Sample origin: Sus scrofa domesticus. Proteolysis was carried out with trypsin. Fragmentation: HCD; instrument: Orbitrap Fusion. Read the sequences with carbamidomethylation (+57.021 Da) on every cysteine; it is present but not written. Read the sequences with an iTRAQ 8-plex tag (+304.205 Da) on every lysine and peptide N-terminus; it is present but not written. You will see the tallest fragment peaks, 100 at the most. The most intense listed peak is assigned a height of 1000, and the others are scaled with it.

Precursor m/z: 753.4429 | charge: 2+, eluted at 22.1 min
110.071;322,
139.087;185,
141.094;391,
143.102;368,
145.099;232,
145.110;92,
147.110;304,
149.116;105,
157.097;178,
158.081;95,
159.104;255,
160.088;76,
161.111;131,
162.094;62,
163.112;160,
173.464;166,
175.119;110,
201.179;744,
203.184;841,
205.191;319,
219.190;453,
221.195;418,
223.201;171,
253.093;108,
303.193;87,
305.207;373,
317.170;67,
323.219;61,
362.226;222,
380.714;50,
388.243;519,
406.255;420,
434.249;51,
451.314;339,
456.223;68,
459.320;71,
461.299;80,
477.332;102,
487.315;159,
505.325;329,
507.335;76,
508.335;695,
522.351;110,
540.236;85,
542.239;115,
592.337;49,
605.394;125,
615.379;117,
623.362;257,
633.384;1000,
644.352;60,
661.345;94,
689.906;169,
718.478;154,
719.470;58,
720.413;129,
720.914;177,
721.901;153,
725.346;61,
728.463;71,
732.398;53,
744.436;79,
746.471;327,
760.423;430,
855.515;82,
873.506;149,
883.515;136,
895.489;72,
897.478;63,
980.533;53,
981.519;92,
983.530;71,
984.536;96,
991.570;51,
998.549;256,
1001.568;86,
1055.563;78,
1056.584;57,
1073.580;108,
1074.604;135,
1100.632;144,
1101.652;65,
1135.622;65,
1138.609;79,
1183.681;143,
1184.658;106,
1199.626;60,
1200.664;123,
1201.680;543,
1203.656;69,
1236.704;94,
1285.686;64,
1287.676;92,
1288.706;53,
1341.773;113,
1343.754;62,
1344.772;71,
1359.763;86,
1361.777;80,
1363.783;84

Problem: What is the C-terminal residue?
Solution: Lysine (K).

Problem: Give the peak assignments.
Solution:
- b3, 633.384
- y2, 508.335
- y4, 760.423
- b1, 406.255
- y1, 451.314
- b2, 505.325
- b4, 746.471
- H immonium, 110.071
- y3, 623.362
- b6, 998.549
- b2-18, 487.315
- y5, 873.506
- y7, 1100.632
- b5, 883.515
- a3, 605.394
- b3-18, 615.379
- a2, 477.332
- y6-17, 984.536
- b6-17, 981.519
- y6, 1001.568
- parent-18^2+, 744.436
- b7, 1055.563
- b4-18, 728.463
- b6-18, 980.533
- y4^2+, 380.714

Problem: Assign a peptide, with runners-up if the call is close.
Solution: {"TVQIHDGK": "99%"}

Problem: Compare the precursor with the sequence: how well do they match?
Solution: By calculation the m/z is 753.4484, which means an error of -7.3 ppm.

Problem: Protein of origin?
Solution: Myomesin 2 (MYOM2, A0A8D1E6J6), residues 1111 to 1118; it is shared, with other genes numbering 1.